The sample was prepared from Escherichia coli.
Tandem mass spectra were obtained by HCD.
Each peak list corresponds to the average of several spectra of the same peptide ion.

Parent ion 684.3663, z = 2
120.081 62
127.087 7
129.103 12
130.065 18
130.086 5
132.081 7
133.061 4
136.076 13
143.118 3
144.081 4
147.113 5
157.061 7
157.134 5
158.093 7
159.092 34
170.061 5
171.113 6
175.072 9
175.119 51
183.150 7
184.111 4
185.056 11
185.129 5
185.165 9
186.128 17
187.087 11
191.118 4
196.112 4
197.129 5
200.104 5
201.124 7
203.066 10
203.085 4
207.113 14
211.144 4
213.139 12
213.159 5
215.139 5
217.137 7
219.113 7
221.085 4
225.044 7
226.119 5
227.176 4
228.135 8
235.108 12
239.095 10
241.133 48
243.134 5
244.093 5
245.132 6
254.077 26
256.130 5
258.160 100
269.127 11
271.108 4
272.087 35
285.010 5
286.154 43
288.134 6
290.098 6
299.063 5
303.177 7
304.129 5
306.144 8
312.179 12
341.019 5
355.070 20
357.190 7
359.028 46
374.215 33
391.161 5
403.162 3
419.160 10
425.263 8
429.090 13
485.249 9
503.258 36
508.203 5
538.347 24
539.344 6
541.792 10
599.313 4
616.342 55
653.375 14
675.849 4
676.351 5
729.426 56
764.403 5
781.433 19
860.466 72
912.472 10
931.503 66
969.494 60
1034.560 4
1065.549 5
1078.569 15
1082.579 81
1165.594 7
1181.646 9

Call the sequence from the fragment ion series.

The precursor, m/z 684.3663 with charge state 2+, has neutral mass 1366.718 Da.

From the C-terminus, the y series, with water plus one proton (19.018) as its origin:
y1 175.119: +156.101 = R
y2 312.179: +137.060 = H
y3 425.263: +113.084 = L/I
y4 538.347: +113.084 = L/I
y5 653.375: +115.028 = D
y6 781.433: +128.058 = Q
y7 912.472: +131.039 = M
y8 969.494: +57.022 = G
y9 1082.579: +113.085 = L/I
y10 1181.646: +99.067 = V
Last y -> MH+ (whole peptide): 186.08 = W

The peptide comes out as WVLGMQDLLHR, calculated mass 1366.718 Da. The masses do not tell L from I, so that choice is not read from the ladders.

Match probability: 99%
Annotation: {"175.12": "y1", "312.18": "y2", "425.26": "y3", "538.35": "y4", "653.38": "y5", "781.43": "y6", "912.47": "y7", "969.49": "y8", "485.25": "y8 2+", "1082.58": "y9", "541.79": "y9 2+", "1181.65": "y10", "286.15": "b2", "158.09": "y1-NH3", "764.40": "y6-NH3", "1065.55": "y9-NH3", "258.16": "a2", "675.85": "precursor-NH3 2+", "159.09": "imm. W", "539.34": "y4 isotope", "676.35": "precursor-NH3 2+ isotope"}